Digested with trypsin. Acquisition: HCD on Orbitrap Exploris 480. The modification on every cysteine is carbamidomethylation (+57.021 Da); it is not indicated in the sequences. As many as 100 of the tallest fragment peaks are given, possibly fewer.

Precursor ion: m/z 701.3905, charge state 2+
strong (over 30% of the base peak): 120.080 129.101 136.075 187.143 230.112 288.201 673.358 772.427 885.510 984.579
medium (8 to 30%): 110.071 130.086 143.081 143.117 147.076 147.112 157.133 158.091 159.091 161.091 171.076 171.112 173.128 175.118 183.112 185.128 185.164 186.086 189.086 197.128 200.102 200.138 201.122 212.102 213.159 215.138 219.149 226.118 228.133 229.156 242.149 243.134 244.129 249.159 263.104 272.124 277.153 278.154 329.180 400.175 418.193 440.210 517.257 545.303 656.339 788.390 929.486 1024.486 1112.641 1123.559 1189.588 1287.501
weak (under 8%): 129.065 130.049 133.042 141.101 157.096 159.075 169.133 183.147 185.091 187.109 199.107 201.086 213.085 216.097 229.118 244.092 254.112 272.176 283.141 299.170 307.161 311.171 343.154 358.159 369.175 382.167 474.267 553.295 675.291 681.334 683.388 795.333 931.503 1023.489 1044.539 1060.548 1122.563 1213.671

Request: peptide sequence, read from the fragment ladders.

The 2+ precursor at m/z 701.3905 corresponds to a neutral mass of 1400.766 Da.

Take water plus a proton (19.018) as the start and read the y series from the C-terminus:
y1 175.118: +156.100 = R
y2 288.201: +113.083 = L/I
y ion 474.267: +186.066 = a gap that may be W, or A + D, or E + G (this step gives no order)
y ion 545.303: +71.036 = A
y ion 673.358: +128.055 = Q
y ion 772.427: +99.069 = V
y ion 885.510: +113.083 = L/I
y ion 984.579: +99.069 = V
y ion 1112.641: +128.062 = Q
y ion 1213.671: +101.030 = T
End of the y ladder to MH+: 188.10 = an open gap

b ladder, starting at 1.007 for a proton, read from the N-terminus:
b2 189.086: +188.079 = a gap that may be G + M, or S + T (this step gives no order)
b4 418.193: +229.107 = a gap that may be Q + T (this step gives no order)
b5 517.257: +99.064 = V

Result: {188.079}TQVLVQA{186.066}LR, incomplete where a mass is shown. L stands for leucine or isoleucine, which have the same mass.

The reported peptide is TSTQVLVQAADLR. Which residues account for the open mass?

Gap 188.079 -> TS (188.080)
Gap 186.066 -> AD (186.064)
The peptide's calculated mass is 1400.762 Da.

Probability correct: 0.99
Peaks accounted for:
y8 885.510
y7 772.427
y2 288.201
y9 984.579
y6 673.358
y1 175.118
b2 189.086
y5 545.303
b4 418.193
y10 1112.641
TQV internal 329.180
b5 517.257
b3-H2O 272.124
a2 161.091
y1-NH3 158.091
b2-H2O 171.076
y6-NH3 656.339
b4-H2O 400.175
VQA internal 299.170
TQV-H2O internal 311.171
y11 1213.671
y4 474.267